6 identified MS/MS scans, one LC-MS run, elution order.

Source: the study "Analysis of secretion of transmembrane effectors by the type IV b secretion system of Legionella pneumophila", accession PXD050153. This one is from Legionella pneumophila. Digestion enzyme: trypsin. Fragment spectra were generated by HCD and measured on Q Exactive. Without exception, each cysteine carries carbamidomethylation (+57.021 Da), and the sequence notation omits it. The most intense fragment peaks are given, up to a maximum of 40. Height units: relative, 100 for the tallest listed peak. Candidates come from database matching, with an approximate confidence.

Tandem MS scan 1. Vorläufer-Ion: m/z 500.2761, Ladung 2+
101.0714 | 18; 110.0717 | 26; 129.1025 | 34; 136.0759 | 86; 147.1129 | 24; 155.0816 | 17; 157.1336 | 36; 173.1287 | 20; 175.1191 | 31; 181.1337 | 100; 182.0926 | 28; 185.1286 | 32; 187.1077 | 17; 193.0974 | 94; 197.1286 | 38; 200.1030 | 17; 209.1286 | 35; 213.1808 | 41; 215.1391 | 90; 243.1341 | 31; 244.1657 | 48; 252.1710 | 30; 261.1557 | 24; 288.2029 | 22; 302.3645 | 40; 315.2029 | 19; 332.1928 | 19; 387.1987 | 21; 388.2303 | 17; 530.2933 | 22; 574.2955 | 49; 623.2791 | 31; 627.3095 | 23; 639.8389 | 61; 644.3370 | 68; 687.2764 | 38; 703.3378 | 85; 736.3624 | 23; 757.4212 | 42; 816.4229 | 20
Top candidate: EIINSQAPK - 0.95
PTMs: none | Residues whose order the peaks leave open: E1-I2, S5-Q6
What each peak is: 215.1391 = a2; 644.3370 = y6; 244.1657 = y2; 757.4212 = y7; 129.1025 = y1-H2O; 243.1341 = b2; 147.1129 = y1; 627.3095 = y6-NH3; 530.2933 = y5; 315.2029 = y3; 101.0714 = Imm-Q

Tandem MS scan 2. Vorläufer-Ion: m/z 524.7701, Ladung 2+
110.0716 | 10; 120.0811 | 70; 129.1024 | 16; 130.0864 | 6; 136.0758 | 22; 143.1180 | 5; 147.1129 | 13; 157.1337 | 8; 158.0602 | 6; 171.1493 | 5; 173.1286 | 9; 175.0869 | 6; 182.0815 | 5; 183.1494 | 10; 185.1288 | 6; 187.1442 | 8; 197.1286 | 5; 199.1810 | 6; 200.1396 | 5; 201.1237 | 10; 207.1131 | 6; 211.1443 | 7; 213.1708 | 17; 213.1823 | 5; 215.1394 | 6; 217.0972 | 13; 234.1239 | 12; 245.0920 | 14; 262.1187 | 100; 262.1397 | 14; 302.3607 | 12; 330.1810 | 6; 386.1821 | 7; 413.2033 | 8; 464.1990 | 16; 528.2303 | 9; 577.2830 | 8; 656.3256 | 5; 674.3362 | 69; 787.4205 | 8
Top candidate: FNIPISDDK - 0.99
PTMs: none | Source protein: Pyruvate dehydrogenase E1 component (aceE, A0A4V1ZI50) | Residues whose order the peaks leave open: F1-N2, S6-D7
What each peak is: 262.1187 = b2; 120.0811 = Imm-F; 674.3362 = y6; 464.1990 = y4; 129.1024 = y1-H2O; 262.1397 = y2; 245.0920 = b2-NH3; 147.1129 = y1; 234.1239 = a2; 183.1494 = int(IP-CO); 201.1237 = int(IS); 528.2303 = int(PISDD); 173.1286 = int(IS-CO); 787.4205 = y7; 577.2830 = y5; 413.2033 = int(PISD); 211.1443 = int(IP); 130.0864 = y1-NH3; 656.3256 = y6-H2O

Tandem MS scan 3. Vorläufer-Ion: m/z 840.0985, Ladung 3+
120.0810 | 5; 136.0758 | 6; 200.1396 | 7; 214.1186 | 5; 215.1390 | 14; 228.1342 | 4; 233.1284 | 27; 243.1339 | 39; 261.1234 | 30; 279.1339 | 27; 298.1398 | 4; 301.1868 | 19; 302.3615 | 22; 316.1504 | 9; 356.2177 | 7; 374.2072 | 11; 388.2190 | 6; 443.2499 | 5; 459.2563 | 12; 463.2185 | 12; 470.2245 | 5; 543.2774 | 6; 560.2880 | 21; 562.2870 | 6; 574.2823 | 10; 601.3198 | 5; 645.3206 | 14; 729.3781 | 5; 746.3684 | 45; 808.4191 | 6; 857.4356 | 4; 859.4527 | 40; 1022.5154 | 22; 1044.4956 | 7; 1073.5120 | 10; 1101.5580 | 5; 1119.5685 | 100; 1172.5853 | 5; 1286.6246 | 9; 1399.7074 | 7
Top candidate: IELSSAQQTDVNLPYITADASGPK - 0.99
PTMs: none | Residues whose order the peaks leave open: I1-E2, S5-A6, T9-D10, G22-K24
What each peak is: 1119.5685 = y11; 746.3684 = y8; 859.4527 = y9; 243.1339 = b2; 261.1234 = int(PY); 233.1284 = int(PY-CO); 279.1339 = y6-NH3 2+; 1022.5154 = y10; 560.2880 = y11 2+; 301.1868 = y3; 645.3206 = y7; 215.1390 = a2; 459.2563 = y5; 374.2072 = int(LPY); 1073.5120 = b10; 574.2823 = y6; 316.1504 = int(TDV); 1286.6246 = b12; 200.1396 = int(NL-CO); 1399.7074 = b13; 356.2177 = b3; 388.2190 = y4; 136.0758 = Imm-Y; 1101.5580 = y11-H2O; 1172.5853 = b11; 729.3781 = b7; 601.3198 = b6; 443.2499 = b4; 214.1186 = int(VN); 228.1342 = int(NL); 298.1398 = int(TDV-H2O); 857.4356 = b8

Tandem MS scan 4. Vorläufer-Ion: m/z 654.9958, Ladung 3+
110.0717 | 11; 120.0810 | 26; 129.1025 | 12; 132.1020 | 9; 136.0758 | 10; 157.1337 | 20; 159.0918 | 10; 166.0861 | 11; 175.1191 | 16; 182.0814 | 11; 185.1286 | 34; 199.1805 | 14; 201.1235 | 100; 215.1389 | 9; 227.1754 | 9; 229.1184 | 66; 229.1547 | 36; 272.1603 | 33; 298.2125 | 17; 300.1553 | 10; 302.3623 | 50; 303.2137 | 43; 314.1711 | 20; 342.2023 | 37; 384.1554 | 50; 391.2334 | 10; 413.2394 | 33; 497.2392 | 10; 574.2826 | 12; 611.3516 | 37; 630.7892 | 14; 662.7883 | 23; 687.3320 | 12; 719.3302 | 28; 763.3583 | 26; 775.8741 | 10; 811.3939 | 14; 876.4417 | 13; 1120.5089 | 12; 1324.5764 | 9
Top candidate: DIIAILGM(+15.99)DELSEEDKR - 0.99
PTMs: oxidation on M8 | Source protein: ATP synthase subunit beta (atpD, Q5ZRA1) | Residues whose order the peaks leave open: D1-I2, G7-M8, D9-E10, S12-D15
What each peak is: 201.1235 = a2; 229.1184 = b2; 303.2137 = y2; 342.2023 = b3; 185.1286 = int(IA); 413.2394 = b4; 719.3302 = y12 2+; 763.3583 = y6; 662.7883 = y11 2+; 157.1337 = int(IA-CO); 298.2125 = int(IIA); 175.1191 = y1; 630.7892 = y11-CH4SO 2+; 199.1805 = int(II-CO); 811.3939 = y14 2+; 876.4417 = y7; 687.3320 = y12-CH4SO 2+; 1120.5089 = y9; 775.8741 = y13 2+; 1324.5764 = y11; 227.1754 = int(II)

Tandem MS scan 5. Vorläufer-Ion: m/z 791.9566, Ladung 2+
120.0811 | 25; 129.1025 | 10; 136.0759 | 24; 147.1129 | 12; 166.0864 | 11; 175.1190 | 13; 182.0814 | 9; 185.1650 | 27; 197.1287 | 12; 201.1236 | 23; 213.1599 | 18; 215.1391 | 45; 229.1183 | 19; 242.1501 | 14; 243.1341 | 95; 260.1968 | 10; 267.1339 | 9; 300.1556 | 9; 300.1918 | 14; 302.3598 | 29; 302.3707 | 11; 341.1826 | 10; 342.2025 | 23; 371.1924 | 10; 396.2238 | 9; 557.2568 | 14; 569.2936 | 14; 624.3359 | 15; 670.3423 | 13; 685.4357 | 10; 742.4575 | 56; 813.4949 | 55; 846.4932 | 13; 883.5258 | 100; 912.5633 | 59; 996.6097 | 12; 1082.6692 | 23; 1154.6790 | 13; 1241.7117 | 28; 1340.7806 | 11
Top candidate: IEVSGTIPNLAIDLK - 0.99
PTMs: none | Residues whose order the peaks leave open: I1-E2, G5-T6, P8-D13
What each peak is: 883.5258 = y8; 243.1341 = b2; 215.1391 = a2; 1241.7117 = y12; 342.2025 = b3; 624.3359 = int(PNLAID); 569.2936 = b6-H2O; 1154.6790 = y11; 996.6097 = y9; 147.1129 = y1; 1340.7806 = y13; 260.1968 = y2; 129.1025 = y1-H2O; 300.1556 = int(AID); 396.2238 = int(PNLA)

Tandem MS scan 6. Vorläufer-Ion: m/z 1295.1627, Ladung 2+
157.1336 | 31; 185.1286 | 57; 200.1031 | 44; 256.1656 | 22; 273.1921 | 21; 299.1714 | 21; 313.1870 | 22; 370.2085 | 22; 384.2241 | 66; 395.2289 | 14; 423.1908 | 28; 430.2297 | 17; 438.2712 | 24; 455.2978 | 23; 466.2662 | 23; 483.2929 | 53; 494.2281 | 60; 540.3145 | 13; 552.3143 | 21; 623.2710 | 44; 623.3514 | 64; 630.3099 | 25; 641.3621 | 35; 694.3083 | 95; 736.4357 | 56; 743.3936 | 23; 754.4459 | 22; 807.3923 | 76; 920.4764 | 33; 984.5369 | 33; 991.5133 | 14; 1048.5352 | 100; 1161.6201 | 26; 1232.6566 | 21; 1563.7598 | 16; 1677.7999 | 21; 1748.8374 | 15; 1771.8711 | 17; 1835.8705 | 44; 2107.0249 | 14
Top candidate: AIAQVGTISANSDEAIGAIIAEAM(+15.99)EK - 0.99
PTMs: oxidation on M24 | Residues whose order the peaks leave open: A1-I2, S12-E14, M24-K26
What each peak is: 1048.5352 = y10; 694.3083 = y6; 807.3923 = y7; 384.2241 = b4; 623.3514 = b7-H2O; 494.2281 = y4; 185.1286 = b2; 736.4357 = b8-H2O; 483.2929 = b5; 623.2710 = y5; 200.1031 = int(AQ); 1835.8705 = y18; 641.3621 = b7; 920.4764 = y8; 984.5369 = y10-CH4SO; 157.1336 = a2; 423.1908 = y3; 1161.6201 = y11; 630.3099 = y6-CH4SO; 743.3936 = y7-CH4SO; 466.2662 = b5-NH3; 455.2978 = a5; 754.4459 = b8; 256.1656 = b3; 313.1870 = int(IAQ); 299.1714 = int(AQV); 1677.7999 = y16; 1232.6566 = y12; 1771.8711 = y18-CH4SO; 430.2297 = y4-CH4SO; 1563.7598 = y15; 1748.8374 = y17; 2107.0249 = y21; 991.5133 = y9; 540.3145 = b6